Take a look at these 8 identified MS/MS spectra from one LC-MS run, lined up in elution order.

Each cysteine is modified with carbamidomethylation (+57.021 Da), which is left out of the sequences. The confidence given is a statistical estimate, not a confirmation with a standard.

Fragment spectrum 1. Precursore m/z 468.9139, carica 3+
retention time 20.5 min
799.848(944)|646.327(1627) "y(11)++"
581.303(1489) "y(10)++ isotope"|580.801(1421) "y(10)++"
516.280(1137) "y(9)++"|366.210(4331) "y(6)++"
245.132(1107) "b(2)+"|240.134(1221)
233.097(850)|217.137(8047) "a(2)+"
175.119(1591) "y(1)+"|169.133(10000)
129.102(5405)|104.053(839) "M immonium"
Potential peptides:
1. LMEKGDTGRLER (90%)
Modifications: none
Matched intensity: 54%
Stretches of unproven order: K4-D6, T7-E11

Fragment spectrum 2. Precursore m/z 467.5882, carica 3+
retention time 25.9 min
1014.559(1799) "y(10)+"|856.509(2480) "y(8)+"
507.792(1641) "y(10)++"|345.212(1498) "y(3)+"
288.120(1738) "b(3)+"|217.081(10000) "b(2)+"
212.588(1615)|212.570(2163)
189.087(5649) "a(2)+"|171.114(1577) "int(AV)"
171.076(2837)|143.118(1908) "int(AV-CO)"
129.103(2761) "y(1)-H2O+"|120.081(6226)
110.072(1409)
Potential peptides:
1. TDAVGTGANRLPTK (90%)
Modifications: none
Matched intensity: 69%
Stretches of unproven order: T1-D2, G5-T6, G7-L11, P12-K14

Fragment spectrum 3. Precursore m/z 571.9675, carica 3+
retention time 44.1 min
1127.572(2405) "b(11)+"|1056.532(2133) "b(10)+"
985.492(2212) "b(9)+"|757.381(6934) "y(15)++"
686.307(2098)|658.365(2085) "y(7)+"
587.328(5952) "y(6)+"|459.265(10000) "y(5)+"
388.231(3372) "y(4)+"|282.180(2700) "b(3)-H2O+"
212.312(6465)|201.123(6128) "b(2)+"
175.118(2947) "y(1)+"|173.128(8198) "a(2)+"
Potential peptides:
1. VTVVERDADAAQAAAAR (90%)
Modifications: none
Matched intensity: 87%
Stretches of unproven order: V1-T2, V3-D9

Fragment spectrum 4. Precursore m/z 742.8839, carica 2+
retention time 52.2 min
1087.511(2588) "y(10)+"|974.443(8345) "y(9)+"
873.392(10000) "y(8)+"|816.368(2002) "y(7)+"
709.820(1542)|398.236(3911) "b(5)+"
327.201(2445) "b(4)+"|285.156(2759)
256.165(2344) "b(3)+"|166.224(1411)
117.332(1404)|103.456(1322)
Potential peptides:
1. AAIAALTGPQDEAEK (90%)
Modifications: none
Matched intensity: 79%
Stretches of unproven order: A1-I3, P9-K15

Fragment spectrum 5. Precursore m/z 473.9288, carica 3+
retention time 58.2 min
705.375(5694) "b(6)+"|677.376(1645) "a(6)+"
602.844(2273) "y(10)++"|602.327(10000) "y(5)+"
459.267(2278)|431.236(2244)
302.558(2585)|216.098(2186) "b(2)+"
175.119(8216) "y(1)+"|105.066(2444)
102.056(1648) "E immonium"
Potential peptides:
1. SQLRGYIEGQLR (90%)
Modifications: none
Matched intensity: 77%
Stretches of unproven order: S1-Q2, L3-Y6, E8-L11

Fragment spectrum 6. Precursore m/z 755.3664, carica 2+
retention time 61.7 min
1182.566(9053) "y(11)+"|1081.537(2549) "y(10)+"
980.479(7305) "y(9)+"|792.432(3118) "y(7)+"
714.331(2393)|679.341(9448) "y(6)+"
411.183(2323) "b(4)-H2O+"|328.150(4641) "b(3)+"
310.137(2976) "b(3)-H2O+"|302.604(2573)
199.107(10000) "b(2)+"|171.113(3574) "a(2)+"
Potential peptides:
1. TPETTGMIGAEQFK (90%)
Modifications: none
Matched intensity: 92%
Stretches of unproven order: T1-P2, G6-M7, G9-K14

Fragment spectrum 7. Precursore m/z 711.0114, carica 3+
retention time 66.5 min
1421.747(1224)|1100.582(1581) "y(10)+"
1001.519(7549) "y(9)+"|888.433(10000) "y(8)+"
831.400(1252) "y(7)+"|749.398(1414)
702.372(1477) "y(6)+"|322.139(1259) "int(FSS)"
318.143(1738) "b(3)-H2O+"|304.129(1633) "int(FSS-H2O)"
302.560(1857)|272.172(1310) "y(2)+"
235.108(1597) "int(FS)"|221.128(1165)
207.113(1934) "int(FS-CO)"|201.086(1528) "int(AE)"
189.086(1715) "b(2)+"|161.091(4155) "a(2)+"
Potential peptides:
1. STFSSAEGTYVLGEGMKNPR (90%)
Modifications: none
Matched intensity: 87%
Stretches of unproven order: S1-T2, F3-Y10, G15-N18, P19-R20

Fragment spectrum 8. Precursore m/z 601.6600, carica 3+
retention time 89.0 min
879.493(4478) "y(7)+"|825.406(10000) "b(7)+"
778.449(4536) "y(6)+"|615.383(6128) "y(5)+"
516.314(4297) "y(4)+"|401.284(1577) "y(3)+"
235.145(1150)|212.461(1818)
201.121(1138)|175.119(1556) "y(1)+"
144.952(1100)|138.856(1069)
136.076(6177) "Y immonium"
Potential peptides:
1. LRVPDEDVTYVDLIR (99%)
Modifications: none
Matched intensity: 86%
Stretches of unproven order: L1-D7

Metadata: Sample: Microbacterium sp. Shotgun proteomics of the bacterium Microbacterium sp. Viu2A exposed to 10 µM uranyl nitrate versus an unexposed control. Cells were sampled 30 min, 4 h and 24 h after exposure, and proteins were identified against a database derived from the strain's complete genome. Sample conditions: strain: Viu2A. Digestion was done with trypsin. Which instrument? Q Exactive HF.